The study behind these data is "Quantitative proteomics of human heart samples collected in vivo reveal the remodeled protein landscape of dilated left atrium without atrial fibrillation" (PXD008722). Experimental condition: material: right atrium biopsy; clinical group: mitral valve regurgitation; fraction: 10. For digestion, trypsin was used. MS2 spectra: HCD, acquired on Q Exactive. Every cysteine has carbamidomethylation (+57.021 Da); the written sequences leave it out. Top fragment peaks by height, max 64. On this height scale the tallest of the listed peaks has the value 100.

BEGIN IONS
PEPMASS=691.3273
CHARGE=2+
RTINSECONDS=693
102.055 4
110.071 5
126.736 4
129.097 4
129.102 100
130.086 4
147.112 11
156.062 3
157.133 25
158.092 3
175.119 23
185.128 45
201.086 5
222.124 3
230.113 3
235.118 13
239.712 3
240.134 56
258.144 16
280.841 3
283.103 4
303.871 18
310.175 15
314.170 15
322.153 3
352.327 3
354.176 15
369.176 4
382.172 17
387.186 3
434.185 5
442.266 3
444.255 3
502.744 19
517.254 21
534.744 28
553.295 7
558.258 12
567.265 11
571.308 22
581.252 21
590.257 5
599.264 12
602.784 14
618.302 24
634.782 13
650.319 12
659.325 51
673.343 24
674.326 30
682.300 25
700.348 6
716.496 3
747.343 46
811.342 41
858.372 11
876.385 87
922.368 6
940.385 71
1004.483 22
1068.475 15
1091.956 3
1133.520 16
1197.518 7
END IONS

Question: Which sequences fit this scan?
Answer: LAEKEETGMAM[+15.9949]R (90%); or LAEKEETGM[+15.9949]AMR (10%)
The fragments leave the site open.

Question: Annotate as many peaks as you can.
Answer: 175.119 -> y1, 322.153 -> y2, 581.252 -> y5, 682.300 -> y6, 811.342 -> y7, 940.385 -> y8, 1068.475 -> y9, 534.744 -> y9^2, 1197.518 -> y10, 599.264 -> y10^2, 634.782 -> y11^2, 185.128 -> b2, 314.170 -> b3, 442.266 -> b4, 571.308 -> b5, 700.348 -> b6, 158.092 -> y1-NH3, 517.254 -> y5-CH4SO, 618.302 -> y6-CH4SO, 747.343 -> y7-CH4SO, 876.385 -> y8-CH4SO, 922.368 -> y8-H2O, 1004.483 -> y9-CH4SO, 502.744 -> y9-CH4SO^2, 1133.520 -> y10-CH4SO, 567.265 -> y10-CH4SO^2, 590.257 -> y10-H2O^2, 602.784 -> y11-CH4SO^2, 553.295 -> b5-H2O, 157.133 -> a2, 659.325 -> prec-CH4SO^2, 369.176 -> int(EKE-H2O), 387.186 -> int(EKE), 102.055 -> imm E

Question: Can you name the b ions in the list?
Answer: b2, b3, b4, b5 and b6.